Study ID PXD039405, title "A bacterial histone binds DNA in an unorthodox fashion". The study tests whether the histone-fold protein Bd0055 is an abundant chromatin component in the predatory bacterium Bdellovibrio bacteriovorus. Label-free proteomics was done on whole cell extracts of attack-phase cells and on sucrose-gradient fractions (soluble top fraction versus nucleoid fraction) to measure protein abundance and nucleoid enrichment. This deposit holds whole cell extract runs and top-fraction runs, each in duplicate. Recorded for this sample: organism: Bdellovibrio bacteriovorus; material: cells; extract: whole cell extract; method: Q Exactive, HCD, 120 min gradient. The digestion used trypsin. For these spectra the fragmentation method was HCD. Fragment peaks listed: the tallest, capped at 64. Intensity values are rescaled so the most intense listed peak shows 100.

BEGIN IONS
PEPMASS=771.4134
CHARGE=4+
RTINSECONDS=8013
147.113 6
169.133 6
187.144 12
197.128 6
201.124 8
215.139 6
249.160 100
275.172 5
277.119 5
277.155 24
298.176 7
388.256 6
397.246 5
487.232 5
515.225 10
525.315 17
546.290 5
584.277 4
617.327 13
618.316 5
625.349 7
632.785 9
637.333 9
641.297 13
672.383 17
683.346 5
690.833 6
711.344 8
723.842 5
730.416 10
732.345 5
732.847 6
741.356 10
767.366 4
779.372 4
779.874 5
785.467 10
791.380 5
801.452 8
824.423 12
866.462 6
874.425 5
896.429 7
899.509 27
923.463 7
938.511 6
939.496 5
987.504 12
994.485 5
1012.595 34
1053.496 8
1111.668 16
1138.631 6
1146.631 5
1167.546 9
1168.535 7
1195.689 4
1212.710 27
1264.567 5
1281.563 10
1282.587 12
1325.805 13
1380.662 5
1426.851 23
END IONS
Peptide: YLFETHPVINDNNVTLTVLNLFHLQK
Confidence in the match: high, 99%
Modified residues: none
Molecular formula: C143H220N36O40
Calculated monoisotopic mass: 3081.6288 Da
Error: -1.4 ppm
Matched intensity: 59%
Cleavages seen: 15 of 25
Precursor neutral mass: 3081.624 Da
Marked peaks:
mz,ion
249.16,a2
1012.60,y8
1212.71,y10
899.51,y7
277.16,b2
1426.85,y12
525.32,y4
672.38,y5
1111.67,y9
1325.81,y11
187.14,internal TL-28
785.47,y6
515.23,internal FETH
201.12,internal VT
215.14,internal TL
388.26,y3
197.13,internal PV
147.11,y1
169.13,internal PV-28
277.12,internal FE
1146.63,y20^2+
779.87,b13^2+ M+1
275.17,y2
791.38,b6
779.37,b13^2+
1195.69,y10-17
Likely co-fragmented peptide: AIYFHSTFEADTQAIAELER, 3+, precursor 771.38. Ions: y4 546.29, y5 617.33, y6 730.42, y7 801.45, b10 1167.55